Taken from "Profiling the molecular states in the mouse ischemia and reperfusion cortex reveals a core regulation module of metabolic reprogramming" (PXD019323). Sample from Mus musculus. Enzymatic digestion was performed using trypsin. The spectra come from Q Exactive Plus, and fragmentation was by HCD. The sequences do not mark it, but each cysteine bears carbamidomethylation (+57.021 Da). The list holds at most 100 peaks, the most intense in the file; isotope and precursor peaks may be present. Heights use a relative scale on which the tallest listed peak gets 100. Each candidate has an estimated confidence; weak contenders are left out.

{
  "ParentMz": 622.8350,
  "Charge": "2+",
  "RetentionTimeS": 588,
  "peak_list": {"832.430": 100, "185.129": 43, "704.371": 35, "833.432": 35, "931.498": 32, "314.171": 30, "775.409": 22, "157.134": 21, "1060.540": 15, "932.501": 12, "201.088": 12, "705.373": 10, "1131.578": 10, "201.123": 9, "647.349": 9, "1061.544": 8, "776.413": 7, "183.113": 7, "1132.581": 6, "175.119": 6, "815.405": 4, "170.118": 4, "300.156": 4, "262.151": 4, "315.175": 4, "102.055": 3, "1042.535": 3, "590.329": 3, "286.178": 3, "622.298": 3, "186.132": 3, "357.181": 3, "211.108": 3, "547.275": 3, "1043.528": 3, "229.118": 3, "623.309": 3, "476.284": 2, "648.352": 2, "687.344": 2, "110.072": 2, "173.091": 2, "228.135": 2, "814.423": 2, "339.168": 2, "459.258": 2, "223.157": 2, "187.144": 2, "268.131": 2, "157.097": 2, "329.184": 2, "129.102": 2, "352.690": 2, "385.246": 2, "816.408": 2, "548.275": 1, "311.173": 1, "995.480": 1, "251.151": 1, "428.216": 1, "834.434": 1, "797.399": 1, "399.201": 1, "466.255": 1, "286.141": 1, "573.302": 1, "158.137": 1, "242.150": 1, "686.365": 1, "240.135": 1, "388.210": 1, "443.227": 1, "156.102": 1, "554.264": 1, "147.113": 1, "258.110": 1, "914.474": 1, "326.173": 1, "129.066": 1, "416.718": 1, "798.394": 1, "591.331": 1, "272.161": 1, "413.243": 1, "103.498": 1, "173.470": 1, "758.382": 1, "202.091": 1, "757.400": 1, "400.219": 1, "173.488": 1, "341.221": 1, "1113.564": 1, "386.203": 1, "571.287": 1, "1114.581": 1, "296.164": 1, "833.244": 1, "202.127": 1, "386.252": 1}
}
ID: IAEVGAGGNK(+86.04)SR
Match confidence: fairly high
Modifications: hydroxyisobutyrylation on K10; Elemental formula: C51H89N17O19; Calculated mass: 1243.6521 Da; Error: +2.7 ppm; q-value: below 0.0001; Source protein: Transcriptional activator protein Pur-alpha (Pura, P42669); Observed mass: 1243.655 Da; Residues the ladder does not order: none
Assigned peaks:
- y1 +R, 175.12
- y2 +S, 262.15
- y3 +K(+86.04), 476.28
- y4 +N, 590.33
- y5 +G, 647.35
- y6 +G, 704.37
- y6^2+, 352.69
- y7 +A, 775.41
- y7^2+, 388.21
- y8 +G, 832.43
- y8^2+, 416.72
- y9 +V, 931.50
- y9^2+, 466.26
- y10 +E, 1060.54
- y11 +A, 1131.58
- b2 +IA, 185.13
- b3 +E, 314.17
- b4 +V, 413.24
- y3-NH3, 459.26
- y4-NH3, 573.30
- y6-H2O, 686.37
- y6-NH3, 687.34
- y7-H2O, 757.40
- y7-NH3, 758.38
- y8-H2O, 814.42
- y8-NH3, 815.41
- y9-NH3, 914.47
- y10-H2O, 1042.54
- y11-H2O, 1113.56
- b3-H2O, 296.16
- a2, 157.13
- a3, 286.18
- a4, 385.25
- internal-GA, 129.07
- internal-VG-CO, 129.10
- internal-VG, 157.10
- internal-AE-CO, 173.09
- internal-AE, 201.09
- internal-EV-CO, 201.12
- internal-EV-H2O, 211.11
- internal-VGA, 228.14
- internal-EV, 229.12
- internal-EVG-H2O, 268.13
- internal-EVG, 286.14
- internal-AEV, 300.16
- internal-NK(+86.04), 329.18
- internal-GNK(+86.04), 386.20
- internal-GGNK(+86.04), 443.23
- imm. E, 102.06
- a2 13C, 158.14
- b2 13C, 186.13
- internal-AE 13C, 202.09
- internal-EV-CO 13C, 202.13
- b3 13C, 315.18
- a4 13C, 386.25
- y4 13C, 591.33
- y5 13C, 648.35
- y6 13C, 705.37
- y7 13C, 776.41
- y8-NH3 13C, 816.41
- y8 13C, 833.43
- y8 13C2, 834.43
- y9 13C, 932.50
- y10 13C, 1061.54
- y11 13C, 1132.58